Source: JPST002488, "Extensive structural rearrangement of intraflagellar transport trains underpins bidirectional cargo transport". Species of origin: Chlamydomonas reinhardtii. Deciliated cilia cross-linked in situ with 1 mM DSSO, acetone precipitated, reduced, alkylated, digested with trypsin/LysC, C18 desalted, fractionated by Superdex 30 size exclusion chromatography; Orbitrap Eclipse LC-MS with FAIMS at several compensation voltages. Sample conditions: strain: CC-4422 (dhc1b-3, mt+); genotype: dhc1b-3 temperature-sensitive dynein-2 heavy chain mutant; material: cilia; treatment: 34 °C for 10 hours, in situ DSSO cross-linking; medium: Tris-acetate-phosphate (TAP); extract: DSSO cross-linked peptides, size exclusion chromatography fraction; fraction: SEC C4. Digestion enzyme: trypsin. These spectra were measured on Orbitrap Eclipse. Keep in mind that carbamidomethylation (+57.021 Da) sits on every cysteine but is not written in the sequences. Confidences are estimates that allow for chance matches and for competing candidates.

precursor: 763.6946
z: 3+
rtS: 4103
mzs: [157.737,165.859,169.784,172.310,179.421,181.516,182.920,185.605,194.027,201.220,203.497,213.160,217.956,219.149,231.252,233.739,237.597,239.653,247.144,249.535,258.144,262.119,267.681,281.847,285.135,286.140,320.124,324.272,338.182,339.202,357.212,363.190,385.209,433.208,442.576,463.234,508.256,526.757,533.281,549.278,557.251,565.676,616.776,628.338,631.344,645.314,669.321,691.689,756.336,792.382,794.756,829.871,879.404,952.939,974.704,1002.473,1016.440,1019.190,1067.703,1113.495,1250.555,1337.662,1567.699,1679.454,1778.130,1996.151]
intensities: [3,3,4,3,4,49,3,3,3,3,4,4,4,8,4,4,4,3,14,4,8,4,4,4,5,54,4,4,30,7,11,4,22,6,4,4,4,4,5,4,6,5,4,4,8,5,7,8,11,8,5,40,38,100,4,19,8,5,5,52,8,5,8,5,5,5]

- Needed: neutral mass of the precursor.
  First m/z − 1.00728, then × 3: 2288.062 Da.

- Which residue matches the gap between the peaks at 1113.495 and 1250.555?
  A gap of 137.060 fits histidine (H), residue mass 137.059.

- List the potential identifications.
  {"GDLVFVFNFHPGQSYQDYR": "99%"}

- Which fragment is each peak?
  {"y2+": 338.182, "y8+": 1016.440, "y9+": 1113.495, "y9++": 557.251, "y10+": 1250.555, "y12++": 756.336, "y13++": 829.871, "y14++": 879.404, "y15++": 952.939, "y16++": 1002.473, "b3+": 286.140, "b4+": 385.209, "b6+": 631.344, "y10-H2O++": 616.776, "a3+": 258.144, "a4+": 357.212, "internal-LV": 213.160, "internal-VF-CO": 219.149, "internal-VF": 247.144, "internal-FN": 262.119, "internal-FH": 285.135, "internal-FVFN": 508.256}

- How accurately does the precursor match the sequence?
  The calculated value is m/z 763.6956, and the resulting error is -1.4 ppm.

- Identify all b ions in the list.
  b3, b4 and b6.

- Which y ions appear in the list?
  y2, y8, y9, y10, y12, y13, y14, y15 and y16.

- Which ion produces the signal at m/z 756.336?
  m/z 756.336 is identified as y12++, representing the last 12 residues (NFHPGQSYQDYR), charge 2+.